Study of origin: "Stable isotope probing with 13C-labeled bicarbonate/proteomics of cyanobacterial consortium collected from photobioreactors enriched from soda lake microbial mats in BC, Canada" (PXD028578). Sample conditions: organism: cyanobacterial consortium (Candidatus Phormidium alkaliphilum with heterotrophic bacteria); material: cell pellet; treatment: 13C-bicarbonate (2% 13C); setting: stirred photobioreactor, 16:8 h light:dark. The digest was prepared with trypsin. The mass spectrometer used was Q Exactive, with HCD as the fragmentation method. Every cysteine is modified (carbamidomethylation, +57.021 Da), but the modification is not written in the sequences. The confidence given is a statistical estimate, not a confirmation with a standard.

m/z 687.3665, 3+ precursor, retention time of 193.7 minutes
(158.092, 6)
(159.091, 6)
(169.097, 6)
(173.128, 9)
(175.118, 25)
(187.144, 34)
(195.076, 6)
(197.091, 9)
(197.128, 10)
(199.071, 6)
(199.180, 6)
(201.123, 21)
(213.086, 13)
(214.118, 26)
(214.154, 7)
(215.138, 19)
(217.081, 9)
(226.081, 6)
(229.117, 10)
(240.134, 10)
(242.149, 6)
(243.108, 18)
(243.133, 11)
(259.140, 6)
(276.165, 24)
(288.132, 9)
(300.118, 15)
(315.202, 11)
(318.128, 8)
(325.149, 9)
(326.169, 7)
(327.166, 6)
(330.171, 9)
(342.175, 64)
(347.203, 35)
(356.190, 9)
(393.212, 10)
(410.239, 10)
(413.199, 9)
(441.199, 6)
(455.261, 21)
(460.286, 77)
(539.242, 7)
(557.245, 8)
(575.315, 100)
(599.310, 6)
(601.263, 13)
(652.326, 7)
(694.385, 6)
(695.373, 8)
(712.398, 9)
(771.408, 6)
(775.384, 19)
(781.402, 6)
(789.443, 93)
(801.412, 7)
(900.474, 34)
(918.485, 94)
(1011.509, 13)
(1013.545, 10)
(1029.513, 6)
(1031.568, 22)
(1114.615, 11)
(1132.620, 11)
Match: VNQIGSLSETLETIDLATR, probability 0.99
Elemental formula: C87H150N24O33
Theoretical neutral mass: 2059.0797 Da
Intensity explained: 81%
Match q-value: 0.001
Neutral mass: 2059.078 Da
Residues whose order the peaks leave open: V1-N2, G5-S6, S8-E9, T13-I14
Peaks accounted for: 175.118: y(1); 276.165: y(2); 347.203: y(3); 460.286: y(4); 575.315: y(5); 789.443: y(7); 918.485: y(8); 1031.568: y(9); 1132.620: y(10); 214.118: b(2); 342.175: b(3); 455.261: b(4); 599.310: b(6); 712.398: b(7); 1029.513: b(10); 158.092: y(1)-NH3; 259.140: y(2)-NH3; 900.474: y(8)-H2O; 1114.615: y(10)-H2O; 197.091: b(2)-NH3; 325.149: b(3)-NH3; 694.385: b(7)-H2O; 695.373: b(7)-NH3; 1011.509: b(10)-H2O; 173.128: int(SL-CO); 187.144: int(TL-CO); 197.128: int(TL-H2O); 199.071: int(SE-H2O); 201.123: int(SL); 214.154: int(QI-CO); 215.138: int(TL); 217.081: int(SE); 229.117: int(ID); 242.149: int(QI); 243.108: int(NQ); 243.133: int(LE); 300.118: int(SET-H2O); 318.128: int(SET); 356.190: int(NQI)